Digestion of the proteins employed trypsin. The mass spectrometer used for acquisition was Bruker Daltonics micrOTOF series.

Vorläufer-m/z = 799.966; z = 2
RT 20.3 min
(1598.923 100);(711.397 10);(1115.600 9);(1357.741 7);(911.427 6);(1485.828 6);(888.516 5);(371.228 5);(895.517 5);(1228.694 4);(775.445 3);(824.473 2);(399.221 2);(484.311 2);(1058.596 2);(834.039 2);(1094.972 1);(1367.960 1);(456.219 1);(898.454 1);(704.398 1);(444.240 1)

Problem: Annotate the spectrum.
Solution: 444.240 y4, 711.397 y7, 824.473 y8, 895.517 y9, 1058.596 y10, 1115.600 y11, 1228.694 y12, 1357.741 y13, 1485.828 y14, 371.228 b3, 484.311 b4, 704.398 b6, 775.445 b7, 888.516 b8

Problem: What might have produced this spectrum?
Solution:
- IKELGYALPAVAEPK [0.99]

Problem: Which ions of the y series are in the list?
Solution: y4, y7, y8, y9, y10, y11, y12, y13 and y14.